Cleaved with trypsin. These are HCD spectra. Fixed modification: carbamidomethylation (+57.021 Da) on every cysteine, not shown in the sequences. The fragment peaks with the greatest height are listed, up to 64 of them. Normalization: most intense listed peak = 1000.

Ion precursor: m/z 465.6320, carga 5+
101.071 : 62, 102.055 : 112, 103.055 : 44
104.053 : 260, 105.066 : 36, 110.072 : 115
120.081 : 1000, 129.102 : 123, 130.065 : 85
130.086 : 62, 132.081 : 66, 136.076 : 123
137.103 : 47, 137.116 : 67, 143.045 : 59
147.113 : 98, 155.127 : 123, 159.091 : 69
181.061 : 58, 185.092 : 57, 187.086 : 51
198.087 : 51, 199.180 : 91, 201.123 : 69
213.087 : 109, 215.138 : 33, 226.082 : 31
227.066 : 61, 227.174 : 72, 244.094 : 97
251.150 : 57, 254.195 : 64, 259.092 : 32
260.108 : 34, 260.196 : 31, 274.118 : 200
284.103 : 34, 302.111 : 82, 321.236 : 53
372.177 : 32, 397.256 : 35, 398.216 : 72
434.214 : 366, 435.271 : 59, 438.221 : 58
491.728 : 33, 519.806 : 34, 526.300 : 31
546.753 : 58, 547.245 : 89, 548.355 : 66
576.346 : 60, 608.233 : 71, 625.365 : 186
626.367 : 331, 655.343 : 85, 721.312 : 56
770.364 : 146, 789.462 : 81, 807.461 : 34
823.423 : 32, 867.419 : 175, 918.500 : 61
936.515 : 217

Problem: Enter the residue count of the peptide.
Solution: Number of residues: 20.

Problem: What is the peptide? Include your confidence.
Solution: ILAHLTGTEFMQDPDEEHLK [almost certain]

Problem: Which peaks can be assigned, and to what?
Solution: 101.071: Imm-Q; 102.055: Imm-E; 104.053: Imm-M; 110.072: Imm-H; 120.081: Imm-F; 129.102: y1-H2O+; 130.086: y1-NH3+; 147.113: y1+; 185.092: internal DP-CO; 199.180: a2+; 213.087: internal DP; 215.138: internal LT; 227.174: b2+; 244.094: internal QD; 251.150: internal HL; 259.092: internal EE; 260.108: internal MQ; 260.196: y2+; 397.256: y3+; 434.214: y7++; 435.271: b4+; 491.728: y8++; 526.300: y4+; 546.753: y9-H2O++; 547.245: y9-NH3++; 548.355: b5+; 608.233: internal PDEEH; 655.343: y5+; 721.312: internal PDEEHL; 770.364: y6+; 789.462: b8-H2O+; 867.419: y7+; 918.500: b9-H2O+; 936.515: b9+